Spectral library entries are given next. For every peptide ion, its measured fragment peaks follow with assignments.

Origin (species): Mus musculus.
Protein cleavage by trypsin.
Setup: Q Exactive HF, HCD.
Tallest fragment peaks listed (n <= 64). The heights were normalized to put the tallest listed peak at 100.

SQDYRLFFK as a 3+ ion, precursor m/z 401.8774
102.055 / 21
104.053 / 3
105.066 / 20
120.081 / 86 "Imm-F"
129.102 / 57 "y1-18"
130.086 / 40 "y1-17"
131.080 / 10
136.076 / 7 "Imm-Y"
147.113 / 67 "y1"
159.077 / 3
164.034 / 2
173.056 / 3
173.129 / 6
181.061 / 7
183.113 / 7
201.123 / 100
201.145 / 3
213.232 / 9
216.098 / 6 "b2"
229.118 / 50
233.097 / 3
251.124 / 12
261.090 / 13
267.149 / 7
276.171 / 12 "y2-18"
279.116 / 20
281.112 / 2
288.082 / 3
294.182 / 86 "y2"
295.146 / 4
380.520 / 11
391.151 / 6
408.158 / 10
409.163 / 12
410.159 / 3
426.185 / 6
430.254 / 3
437.254 / 22 "y6^2"
441.250 / 25 "y3"
442.253 / 31
494.766 / 19 "y7^2"
544.363 / 5
546.236 / 3
549.796 / 2 "y8-18^2"
550.284 / 21 "y8-17^2"
556.227 / 2
572.291 / 30
573.294 / 84
580.325 / 6 "internal-YRLF"
659.316 / 6
667.354 / 2
683.315 / 2
684.324 / 26
695.352 / 8
699.393 / 3
701.332 / 15
702.336 / 99
727.387 / 3
806.384 / 11
814.431 / 3
842.422 / 5
843.415 / 2
925.454 / 3
953.450 / 6
Assignment confidence: firm, 99%

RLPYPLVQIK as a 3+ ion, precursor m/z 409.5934
103.022 / 3
104.053 / 15
110.071 / 5
118.999 / 1
120.081 / 13
129.102 / 29 "y1-18"
130.087 / 19 "y1-17"
134.994 / 3
136.076 / 12 "Imm-Y"
147.113 / 41 "y1"
157.109 / 4
157.134 / 100
169.134 / 4
170.130 / 4
183.149 / 7
184.126 / 7 "b3^2"
185.129 / 32
199.181 / 1
211.144 / 7
213.160 / 1
213.574 / 4
217.137 / 14
225.172 / 1
228.135 / 7
233.128 / 1
235.108 / 5
242.195 / 5 "a2"
243.134 / 5
245.132 / 11
251.661 / 4
260.197 / 36 "y2"
263.102 / 1
265.119 / 4
270.193 / 56 "b2"
294.181 / 15
310.213 / 3 "internal-PLV"
316.172 / 2
317.185 / 3
324.148 / 1
341.218 / 8 "internal-LVQ"
349.234 / 13 "y6^2"
367.245 / 5 "b3"
370.245 / 4 "y3-18"
371.230 / 14 "y3-17"
373.729 / 1
374.175 / 23
388.258 / 8 "y3"
389.240 / 9
401.256 / 1
412.267 / 3
438.273 / 8 "internal-PLVQ"
487.257 / 4
487.326 / 17 "y4"
502.320 / 50
530.309 / 40 "b4"
551.357 / 3 "internal-PLVQI"
559.337 / 14
570.372 / 3
600.411 / 11 "y5"
633.365 / 83
644.425 / 4
672.417 / 7
697.463 / 23 "y6"
746.453 / 8
Assignment confidence: firm, 99%

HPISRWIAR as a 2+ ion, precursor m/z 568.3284
101.072 / 12
102.056 / 22
110.072 / 91 "Imm-H"
112.088 / 10 "Imm-R-17"
115.087 / 5
120.081 / 10
129.066 / 20
129.102 / 35
130.087 / 19
136.076 / 15
142.076 / 9
147.076 / 8
147.113 / 23
157.097 / 5
157.109 / 8 "y1-18"
175.119 / 44 "y1"
183.149 / 10
187.144 / 4
212.104 / 4
213.499 / 14
215.139 / 4
235.120 / 18 "b2"
240.099 / 17
244.093 / 5
330.193 / 8 "b3-18"
424.696 / 16
439.203 / 14
491.293 / 15
491.787 / 4
499.799 / 55 "y8^2"
503.777 / 14
529.310 / 10
538.314 / 12
545.317 / 10 "y4"
550.809 / 56
558.296 / 5
558.634 / 5
558.967 / 7
559.325 / 71 "precursor-18^2"
559.819 / 100 "precursor-17^2"
561.955 / 18
562.292 / 11
562.622 / 9
578.334 / 7
652.328 / 4
663.348 / 9
666.352 / 4
667.259 / 8
707.360 / 12
771.429 / 11 "y6-17"
778.387 / 4
813.397 / 15
848.400 / 12
849.432 / 4
877.392 / 19
884.513 / 14 "y7-17"
901.542 / 4 "y7"
920.495 / 5
933.543 / 5 "a8"
961.538 / 21 "b8"
979.556 / 11
981.566 / 29 "y8-17"
982.582 / 14
998.592 / 12 "y8"
Assignment confidence: good, 95%

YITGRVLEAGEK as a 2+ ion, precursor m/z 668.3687
102.055 / 6 "Imm-E"
110.072 / 5
129.102 / 19 "y1-18"
130.087 / 16 "y1-17"
136.076 / 24 "Imm-Y"
147.113 / 32 "y1"
157.109 / 5
249.160 / 40 "a2"
258.145 / 7 "y2-18"
276.155 / 6 "y2"
277.155 / 12 "b2"
289.161 / 4
333.177 / 10 "y3"
404.215 / 22 "y4"
445.264 / 6
527.789 / 4
530.294 / 10 "y10^2"
533.260 / 6 "y5"
586.837 / 6 "y11^2"
610.306 / 9
610.640 / 8
610.965 / 4
616.312 / 32
616.645 / 33
616.977 / 12
642.330 / 4
642.660 / 6
642.989 / 5
646.351 / 5
648.335 / 21
648.667 / 26
648.998 / 11
651.333 / 3
654.339 / 13
654.675 / 11
655.009 / 4
656.344 / 5
656.664 / 16
656.999 / 20
657.328 / 10
659.365 / 12 "precursor-18^2"
662.340 / 48
662.672 / 100
663.005 / 67
690.395 / 3 "b6"
722.371 / 3
779.885 / 14
803.479 / 7 "b7"
885.462 / 3
904.521 / 4 "a8"
913.479 / 5
914.959 / 4
923.958 / 3
932.521 / 30 "b8"
958.526 / 7 "y9"
1003.564 / 10 "b9"
1041.570 / 4 "y10-18"
1042.553 / 9
1059.581 / 36 "y10"
1086.559 / 3
1161.627 / 9 "a11"
1172.654 / 3
1189.624 / 27 "b11"
1207.633 / 7
Assignment confidence: firm, 99%